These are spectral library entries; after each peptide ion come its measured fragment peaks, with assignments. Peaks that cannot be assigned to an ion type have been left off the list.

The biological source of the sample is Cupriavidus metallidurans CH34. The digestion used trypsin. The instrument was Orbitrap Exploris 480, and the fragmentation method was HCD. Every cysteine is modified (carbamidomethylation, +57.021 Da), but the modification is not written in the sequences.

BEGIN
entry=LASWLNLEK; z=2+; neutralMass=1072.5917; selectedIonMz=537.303
m/z,Abundance,label
129.102,28,y(1)-H2O
130.086,19,y(1)-NH3
147.113,25,y(1)
157.133,100,a(2)
159.076,7,int(AS)
159.091,44,immonium W
185.128,57,b(2)
200.140,6,int(LN-CO)
228.135,23,int(LN)
246.124,23,int(SW-CO)
258.144,10,y(2)-H2O
272.163,6,b(3)
274.118,31,int(SW)
276.155,13,y(2)
341.219,7,int(LNL)
357.176,5,int(NLE)
389.239,16,y(3)
414.216,5,int(WLN)
486.256,7,y(4)-NH3
503.282,33,y(4)
616.367,45,y(5)
802.445,17,y(6)
889.478,48,y(7)
960.511,24,y(8)
END
How sure: confident